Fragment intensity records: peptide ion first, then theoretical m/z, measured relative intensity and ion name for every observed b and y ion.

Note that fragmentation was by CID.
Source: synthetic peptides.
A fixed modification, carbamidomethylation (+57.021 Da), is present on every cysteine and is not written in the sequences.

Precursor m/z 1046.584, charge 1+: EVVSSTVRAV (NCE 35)
328.187	8	b3
345.224	3	y3
415.219	5	b4
444.293	10	y4
545.341	7	y5
603.298	4	b6
632.373	11	y6
702.367	8	b7
719.405	9	y7
818.473	11	y8
858.468	100	b8
917.541	99	y9
929.505	47	b9

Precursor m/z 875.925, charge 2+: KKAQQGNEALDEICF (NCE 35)
257.197	1	b2
326.117	31	y2
328.234	2	b3
439.201	8	y3
456.293	4	b4
534.793	3	b10++
568.244	5	y4
584.352	8	b5
592.307	5	b11++
641.373	3	b6
656.828	12	b12++
683.271	4	y5
713.370	64	b13++
755.416	7	b7
793.386	100	b14++
796.355	5	y6
811.878	2	y14++
867.392	2	y7
884.458	13	b8
955.496	17	b9
996.434	2	y8
1068.580	34	b10
1167.499	5	y10
1183.607	43	b11
1295.557	7	y11
1312.649	25	b12
1423.616	3	y12
1425.733	65	b13
1494.653	4	y13
1622.748	2	y14

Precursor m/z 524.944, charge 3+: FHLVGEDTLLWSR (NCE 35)
175.119	2	y1
224.619	1	y3++
262.151	10	y2
281.161	13	y4++
285.135	2	b2
337.703	5	y5++
388.227	2	y6++
399.693	1	b7++
445.740	1	y7++
448.230	71	y3
450.217	16	b8++
497.287	25	b4
506.759	46	b9++
510.261	2	y8++
554.309	16	b5
561.314	60	y4
563.301	100	b10++
588.306	2	y10++
656.340	16	b11++
674.398	6	y5
683.351	2	b6
699.856	8	b12++
798.378	2	b7
899.426	5	b8
1012.510	8	b9

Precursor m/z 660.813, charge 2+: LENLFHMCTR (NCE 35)
243.134	17	b2
276.167	6	y2
352.652	5	y5++
357.177	33	b3
377.698	3	b6++
426.186	55	y6++
436.197	36	y3
443.218	6	b7++
470.261	12	b4
482.728	14	y7++
523.233	8	b8++
539.750	85	y8++
567.238	48	y4
573.757	20	b9++
604.271	35	y9++
617.329	48	b5
704.297	100	y5
754.388	32	b6
851.365	95	y6
885.429	18	b7
964.449	14	y7
1045.459	6	b8
1078.492	23	y8
1146.507	11	b9

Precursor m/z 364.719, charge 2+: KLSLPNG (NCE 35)
190.082	4	y2
242.186	12	b2
270.181	57	b5++
287.135	43	y3
327.203	39	b6++
329.218	10	b3
400.219	7	y4
442.302	100	b4
487.251	8	y5
539.355	10	b5
600.335	2	y6
653.398	14	b6

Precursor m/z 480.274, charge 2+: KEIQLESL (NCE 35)
219.134	61	y2
258.145	1	b2
348.177	24	y3
371.229	25	b3
414.727	45	b7++
461.261	33	y4
499.287	28	b4
589.319	17	y5
612.372	41	b5
702.403	7	y6
741.414	100	b6
828.446	42	b7